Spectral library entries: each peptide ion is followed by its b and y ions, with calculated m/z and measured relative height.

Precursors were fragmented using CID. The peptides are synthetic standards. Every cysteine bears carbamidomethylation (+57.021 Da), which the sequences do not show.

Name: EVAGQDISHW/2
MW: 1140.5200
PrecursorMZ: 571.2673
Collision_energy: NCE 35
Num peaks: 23
205.097 310 y1
229.118 55 b2
300.155 26 b3
329.153 8 y5^2
342.156 99 y2
357.177 17 b4
393.182 60 y6^2
421.693 27 y7^2
429.188 372 y3
457.212 511 y8^2
469.222 350 b9^2
485.235 38 b5
506.746 28 y9^2
542.272 188 y4
600.262 29 b6
657.299 401 y5
713.346 45 b7
785.358 53 y6
800.378 20 b8
842.379 197 y7
913.416 243 y8
937.437 315 b9
1012.485 999 y9

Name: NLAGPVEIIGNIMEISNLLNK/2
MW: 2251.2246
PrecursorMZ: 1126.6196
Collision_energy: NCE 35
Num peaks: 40
356.193 16 b4
374.240 54 y3
453.246 12 b5
487.324 55 y4
552.314 40 b6
601.367 101 y5
673.361 12 y12^2
681.357 49 b7
688.399 448 y6
729.903 7 y13^2
786.445 8 y14^2
794.441 134 b8
801.483 270 y7
850.966 22 y15^2
900.500 15 y16^2
907.525 231 b9
930.525 376 y8
949.027 198 y17^2
964.546 112 b10
977.538 303 y18^2
1061.566 500 y9
1069.598 76 y20^2
1078.589 61 b11
1174.650 221 y10
1191.673 186 b12
1288.693 295 y11
1322.714 106 b13
1345.714 999 y12
1451.756 121 b14
1458.798 577 y13
1564.840 217 b15
1571.883 258 y14
1651.872 51 b16
1700.925 217 y15
1765.915 35 b17
1799.994 10 y16
1878.999 69 b18
1897.046 59 y17
1954.068 85 y18
1992.083 49 b19

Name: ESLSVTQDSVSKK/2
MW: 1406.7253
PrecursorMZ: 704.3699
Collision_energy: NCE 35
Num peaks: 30
217.082 14 b2
275.208 16 y2
330.166 12 b3
332.187 7 y6^2
362.240 112 y3
396.217 2 y7^2
417.198 40 b4
446.740 34 y8^2
461.308 45 y4
496.275 60 y9^2
516.266 25 b5
539.791 253 y10^2
548.340 348 y5
596.333 268 y11^2
617.314 16 b6
631.317 21 b12^2
639.849 267 y12^2
663.367 183 y6
745.373 17 b7
791.426 178 y7
860.400 90 b8
892.473 999 y8
947.432 5 b9
991.542 264 y9
1046.500 11 b10
1078.574 307 y10
1133.532 9 b11
1191.658 28 y11
1261.627 42 b12
1278.690 12 y12

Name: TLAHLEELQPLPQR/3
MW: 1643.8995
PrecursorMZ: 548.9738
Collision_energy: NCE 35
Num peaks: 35
175.119 6 y1
200.619 22 y3^2
212.121 5 b4^2
215.139 6 b2
257.161 3 y4^2
286.176 3 b3
303.178 3 y2
305.687 342 y5^2
333.184 4 b6^2
369.716 48 y6^2
400.230 237 y3
423.235 5 b4
426.259 17 y7^2
454.248 200 b8^2
490.780 11 y8^2
513.314 41 y4
518.277 972 b9^2
536.319 28 b5
555.301 5 y9^2
566.803 36 b10^2
610.367 999 y5
623.346 156 b11^2
665.362 25 b6
671.872 4 b12^2
680.373 5 y11^2
715.891 31 y12^2
735.901 9 b13^2
738.426 31 y6
772.433 12 y13^2
794.404 62 b7
851.510 1 y7
907.488 62 b8
1035.547 147 b9
1132.600 1 b10
1245.684 2 b11

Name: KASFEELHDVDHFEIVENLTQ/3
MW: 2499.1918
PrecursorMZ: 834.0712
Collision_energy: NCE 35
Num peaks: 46
248.124 41 y2
282.145 1 b5^2
287.171 3 b3
361.208 11 y3
403.208 4 b7^2
434.240 6 b4
475.251 18 y4
529.251 26 b9^2
563.282 15 b5
578.785 18 b10^2
604.294 43 y5
615.312 13 y10^2
636.299 33 b11^2
672.825 6 y11^2
692.325 15 b6
703.362 73 y6
704.828 114 b12^2
722.359 17 y12^2
778.362 63 b13^2
779.873 270 y13^2
816.446 268 y7
842.884 41 b14^2
848.402 15 y14^2
899.426 171 b15^2
904.944 21 y15^2
942.468 11 b8
945.489 8 y8
948.960 282 b16^2
969.466 19 y16^2
1013.481 220 b17^2
1057.495 30 b9
1070.503 277 b18^2
1092.557 15 y9
1107.521 10 y18^2
1127.045 910 b19^2
1151.037 23 y19^2
1156.563 22 b10
1177.569 999 b20^2
1186.556 29 y20^2
1229.616 8 y10
1271.590 14 b11
1344.643 4 y11
1408.649 14 b12
1443.711 2 y12
1555.718 1 b13
1558.738 1 y13

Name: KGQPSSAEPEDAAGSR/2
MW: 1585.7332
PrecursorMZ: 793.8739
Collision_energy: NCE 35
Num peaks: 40
262.151 20 y2
314.182 79 b3
319.172 30 y3
390.210 35 y4
393.193 12 b8^2
401.688 9 y8^2
411.235 12 b4
461.247 604 y5
466.209 9 y9^2
498.267 22 b5
506.241 3 b10^2
545.244 3 y11^2
563.754 3 b11^2
576.274 133 y6
585.299 31 b6
588.760 2 y12^2
599.273 8 b12^2
637.286 159 y13^2
656.336 77 b7
663.302 5 b14^2
701.316 27 y14^2
705.316 35 y7
706.818 119 b15^2
729.826 36 y15^2
785.379 500 b8
802.369 616 y8
882.432 10 b9
931.412 223 y9
1002.449 160 y10
1011.474 67 b10
1089.481 172 y11
1126.501 440 b11
1176.513 111 y12
1197.538 26 b12
1268.575 42 b13
1273.566 999 y13
1325.597 11 b14
1401.624 5 y14
1412.629 38 b15
1458.646 115 y15

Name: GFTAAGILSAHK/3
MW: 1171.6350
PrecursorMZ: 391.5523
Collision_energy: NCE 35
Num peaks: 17
142.589 1 y2^2
178.108 507 y3^2
278.166 13 y5^2
334.708 1 y6^2
442.241 999 y4
448.219 7 b5
505.241 65 b6
513.772 68 b11^2
555.325 331 y5
558.314 3 y11^2
618.325 3 b7
668.409 13 y6
725.430 23 y7
731.409 1 b8
796.468 11 y8
867.505 14 y9
889.478 4 b10